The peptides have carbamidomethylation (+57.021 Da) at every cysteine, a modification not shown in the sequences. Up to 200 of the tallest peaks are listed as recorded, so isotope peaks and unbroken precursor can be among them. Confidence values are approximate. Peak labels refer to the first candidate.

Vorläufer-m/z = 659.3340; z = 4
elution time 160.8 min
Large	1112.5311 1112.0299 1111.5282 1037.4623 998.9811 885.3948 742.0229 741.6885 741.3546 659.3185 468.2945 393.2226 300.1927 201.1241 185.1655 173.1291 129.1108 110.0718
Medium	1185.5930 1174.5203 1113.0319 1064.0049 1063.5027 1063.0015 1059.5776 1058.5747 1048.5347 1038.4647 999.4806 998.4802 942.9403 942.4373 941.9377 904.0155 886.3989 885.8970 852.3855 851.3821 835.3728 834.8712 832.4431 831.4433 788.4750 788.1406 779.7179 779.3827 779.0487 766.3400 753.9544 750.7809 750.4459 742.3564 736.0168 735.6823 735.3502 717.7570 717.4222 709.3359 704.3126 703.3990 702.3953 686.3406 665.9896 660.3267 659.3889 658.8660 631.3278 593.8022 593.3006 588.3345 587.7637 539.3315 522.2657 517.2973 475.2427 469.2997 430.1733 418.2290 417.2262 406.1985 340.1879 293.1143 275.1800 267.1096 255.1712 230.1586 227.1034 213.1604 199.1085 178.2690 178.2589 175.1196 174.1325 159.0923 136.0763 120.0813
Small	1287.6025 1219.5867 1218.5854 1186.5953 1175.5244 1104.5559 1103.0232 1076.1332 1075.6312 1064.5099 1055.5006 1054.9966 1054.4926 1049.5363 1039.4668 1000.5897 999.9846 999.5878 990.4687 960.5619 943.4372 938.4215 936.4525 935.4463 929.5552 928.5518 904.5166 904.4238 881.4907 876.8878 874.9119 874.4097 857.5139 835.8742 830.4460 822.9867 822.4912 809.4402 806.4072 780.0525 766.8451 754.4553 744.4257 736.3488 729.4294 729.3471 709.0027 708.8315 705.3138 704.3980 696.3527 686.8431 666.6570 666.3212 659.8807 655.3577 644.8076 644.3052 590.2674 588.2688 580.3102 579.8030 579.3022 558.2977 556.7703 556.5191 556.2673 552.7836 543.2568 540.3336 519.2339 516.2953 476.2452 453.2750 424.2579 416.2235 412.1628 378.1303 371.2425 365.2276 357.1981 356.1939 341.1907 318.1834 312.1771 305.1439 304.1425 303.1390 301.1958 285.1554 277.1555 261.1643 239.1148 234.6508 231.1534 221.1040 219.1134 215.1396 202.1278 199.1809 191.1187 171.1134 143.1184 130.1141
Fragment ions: 175.1196 -> y1, 312.1771 -> y2, 475.2427 -> y3, 590.2674 -> y4, 704.3126 -> y5, 851.3821 -> y6, 1037.4623 -> y7, 519.2339 -> y7(2+), 1174.5203 -> y8, 587.7637 -> y8(2+), 1287.6025 -> y9, 644.3052 -> y9(2+), 708.8315 -> y10(2+), 766.3400 -> y11(2+), 834.8712 -> y12(2+), 885.3948 -> y13(2+), 941.9377 -> y14(2+), 998.4802 -> y15(2+), 665.9896 -> y15(3+), 1063.0015 -> y16(2+), 709.0027 -> y16(3+), 1111.5282 -> y17(2+), 741.3546 -> y17(3+), 779.0487 -> y18(3+), 201.1241 -> b2, 300.1927 -> b3, 876.8878 -> y13-17(2+), 1054.4926 -> y16-17(2+), 1103.0232 -> y17-17(2+), 173.1291 -> a2, 185.1655 -> int. LV-28, 199.1085 -> int. PE-28, 213.1604 -> int. LV, 215.1396 -> int. LT, 221.1040 -> int. TH-18, 227.1034 -> int. PE, 239.1148 -> int. TH, 340.1879 -> int. IPE, 453.2750 -> int. IPEL, 110.0718 -> imm. H, 120.0813 -> imm. F, 136.0763 -> imm. Y, 159.0923 -> imm. W, 174.1325 -> a2 isotope, 202.1278 -> b2 isotope, 301.1958 -> b3 isotope, 341.1907 -> int. IPE isotope, 476.2452 -> y3 isotope, 588.2688 -> y8(2+) isotope, 644.8076 -> y9(2+) isotope, 666.3212 -> y15(3+) isotope, 666.6570 -> y15(3+) 2nd isotope, 705.3138 -> y5 isotope, 709.3359 -> y16(3+) isotope, 741.6885 -> y17(3+) isotope, 742.0229 -> y17(3+) 2nd isotope, 742.3564 -> y17(3+) 3rd isotope, 766.8451 -> y11(2+) isotope, 779.3827 -> y18(3+) isotope, 779.7179 -> y18(3+) 2nd isotope, 780.0525 -> y18(3+) 3rd isotope, 835.3728 -> y12(2+) isotope, 835.8742 -> y12(2+) 2nd isotope, 852.3855 -> y6 isotope, 885.8970 -> y13(2+) isotope, 886.3989 -> y13(2+) 2nd isotope, 942.4373 -> y14(2+) isotope, 942.9403 -> y14(2+) 2nd isotope, 943.4372 -> y14(2+) 3rd isotope, 998.9811 -> y15(2+) isotope, 999.4806 -> y15(2+) 2nd isotope, 999.9846 -> y15(2+) 3rd isotope, 1038.4647 -> y7 isotope, 1039.4668 -> y7 2nd isotope, 1054.9966 -> y16-17(2+) isotope, 1055.5006 -> y16-17(2+) 2nd isotope, 1063.5027 -> y16(2+) isotope, 1064.0049 -> y16(2+) 2nd isotope, 1064.5099 -> y16(2+) 3rd isotope, 1112.0299 -> y17(2+) isotope, 1112.5311 -> y17(2+) 2nd isotope, 1113.0319 -> y17(2+) 3rd isotope, 1175.5244 -> y8 isotope
Possible sequences:
- SLVIPELLTHDELHWFNDYHR | very strong
Chemical formula: C122H176N32O34
Monoisotopic mass: 2633.3027 Da
Mass error: +1.6 ppm
Share of listed intensity explained: 62%
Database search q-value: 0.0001
Precursor neutral mass: 2633.307 Da
Order not shown by the fragments: S1-L2

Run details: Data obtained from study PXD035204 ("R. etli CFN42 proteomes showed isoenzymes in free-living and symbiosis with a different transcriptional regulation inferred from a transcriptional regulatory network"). Organism: Rhizobium etli CFN 42. The digesting enzyme was trypsin. Tandem mass spectra were obtained on LTQ by means of HCD fragmentation.